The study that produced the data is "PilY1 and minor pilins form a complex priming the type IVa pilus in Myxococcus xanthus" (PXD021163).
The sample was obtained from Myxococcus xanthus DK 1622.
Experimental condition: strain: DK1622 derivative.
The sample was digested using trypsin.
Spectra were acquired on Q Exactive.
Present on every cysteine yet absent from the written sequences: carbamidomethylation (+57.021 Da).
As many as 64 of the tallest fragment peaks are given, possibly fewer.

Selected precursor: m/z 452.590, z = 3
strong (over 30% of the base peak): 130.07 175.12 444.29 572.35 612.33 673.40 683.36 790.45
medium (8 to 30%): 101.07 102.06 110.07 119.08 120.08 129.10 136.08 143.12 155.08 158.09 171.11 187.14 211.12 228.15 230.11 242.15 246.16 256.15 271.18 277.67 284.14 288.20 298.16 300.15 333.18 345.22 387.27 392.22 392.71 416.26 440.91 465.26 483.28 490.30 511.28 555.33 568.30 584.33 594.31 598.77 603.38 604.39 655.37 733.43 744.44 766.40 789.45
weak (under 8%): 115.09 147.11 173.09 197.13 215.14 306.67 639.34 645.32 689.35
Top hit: ARPWTATQGVLR
Confidence in the match: 99%
Formula: C60H98N20O16; Monoisotopic mass: 1354.7470 Da; Matched intensity: 55%; Bonds covered: 9 of 11; Source protein: Non-ribosomal peptide synthase/polyketide synthase (MXAN_4299, Q1D4E9); Position in protein: 1543-1554; Measured neutral mass: 1354.748 Da; Residues whose order the peaks leave open: A1-R2, P3-W4
Peak identities: {"101.07": "immonium Q", "155.08": "internal TA-H2O", "158.09": "y1-NH3", "173.09": "internal TA", "175.12": "y1", "211.12": "b2-NH3", "228.15": "b2", "230.11": "internal TQ", "256.15": "b4(2+)", "271.18": "y2-NH3", "284.14": "internal PW", "288.20": "y2", "306.67": "b5(2+)", "333.18": "b6-H2O(2+)", "387.27": "y3", "392.71": "b7(2+)", "444.29": "y4", "511.28": "b4", "555.33": "y5-NH3", "572.35": "y5", "584.33": "a5", "594.31": "b5-H2O", "612.33": "b5", "655.37": "a6", "673.40": "y6", "683.36": "b6", "744.44": "y7", "766.40": "b7-H2O"}
Further peaks fit a co-eluting peptide: LGEITTLR (2+, m/z 451.77): b2 171.11, b3 300.15, y4 490.30, y5 603.38, y7 789.45